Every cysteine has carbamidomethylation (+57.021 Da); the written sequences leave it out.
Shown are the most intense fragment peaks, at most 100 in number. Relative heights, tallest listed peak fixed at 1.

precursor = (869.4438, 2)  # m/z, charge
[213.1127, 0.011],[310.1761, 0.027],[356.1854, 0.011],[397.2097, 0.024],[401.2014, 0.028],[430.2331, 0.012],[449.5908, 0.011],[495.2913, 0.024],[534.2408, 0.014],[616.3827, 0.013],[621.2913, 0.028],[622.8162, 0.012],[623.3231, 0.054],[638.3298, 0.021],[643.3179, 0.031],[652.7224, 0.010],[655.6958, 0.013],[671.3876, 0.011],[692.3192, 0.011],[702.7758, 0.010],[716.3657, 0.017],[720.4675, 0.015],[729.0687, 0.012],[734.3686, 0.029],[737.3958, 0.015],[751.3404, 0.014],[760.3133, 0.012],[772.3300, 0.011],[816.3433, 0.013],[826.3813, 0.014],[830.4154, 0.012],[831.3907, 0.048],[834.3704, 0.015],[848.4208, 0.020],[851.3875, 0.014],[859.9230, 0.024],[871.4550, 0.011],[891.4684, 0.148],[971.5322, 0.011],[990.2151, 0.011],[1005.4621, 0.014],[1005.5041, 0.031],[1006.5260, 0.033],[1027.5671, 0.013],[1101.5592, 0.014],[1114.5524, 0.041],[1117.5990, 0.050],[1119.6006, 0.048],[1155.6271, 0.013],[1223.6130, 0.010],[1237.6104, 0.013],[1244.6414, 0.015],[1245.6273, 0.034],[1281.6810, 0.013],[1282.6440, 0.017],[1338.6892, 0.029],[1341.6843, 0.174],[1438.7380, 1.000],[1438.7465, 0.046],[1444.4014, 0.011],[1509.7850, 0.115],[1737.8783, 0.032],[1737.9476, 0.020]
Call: DIAPPPEECLQLLSR (probable)
Modifications: only the fixed ones
Molecular formula: C75H124N20O25S
Intensity explained: 53%
Bond coverage: 5 of 14
Species: Homo sapiens
Peak annotations: y5 = 616.3827 | y10 = 1244.6414 | y10(2+) = 622.8162 | y11 = 1341.6843 | y12 = 1438.7380 | y13 = 1509.7850 | b4 = 397.2097 | b8-H2O = 831.3907

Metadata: Species of origin: Homo sapiens. Sample details: strain: FreeStyle 293-F; material: cells; treatment: glucagon (1-29); dose: 1 µM; time: 10 min. The proteins had been digested by trypsin.